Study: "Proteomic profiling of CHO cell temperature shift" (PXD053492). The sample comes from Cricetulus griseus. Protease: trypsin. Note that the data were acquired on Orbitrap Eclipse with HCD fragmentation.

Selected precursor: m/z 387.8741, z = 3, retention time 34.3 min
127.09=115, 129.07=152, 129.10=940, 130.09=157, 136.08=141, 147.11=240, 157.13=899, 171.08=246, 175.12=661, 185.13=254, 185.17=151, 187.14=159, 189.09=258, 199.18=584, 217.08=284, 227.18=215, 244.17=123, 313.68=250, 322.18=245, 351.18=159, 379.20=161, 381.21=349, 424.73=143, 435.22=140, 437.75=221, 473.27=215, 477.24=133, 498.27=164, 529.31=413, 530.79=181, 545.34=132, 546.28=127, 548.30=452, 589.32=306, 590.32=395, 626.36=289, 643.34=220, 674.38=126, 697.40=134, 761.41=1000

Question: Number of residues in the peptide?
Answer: Residue count: 10.

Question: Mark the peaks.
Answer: 175.12 y1, 545.34 y4, 674.38 y5, 761.41 y6, 381.21 y6^2+, 437.75 y7^2+, 473.27 y8^2+, 530.79 y9^2+, 217.08 b2, 189.09 a2

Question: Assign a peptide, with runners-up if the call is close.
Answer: TDAISEEKLR (prob. 99%)

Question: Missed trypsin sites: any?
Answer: missed=1; after K8.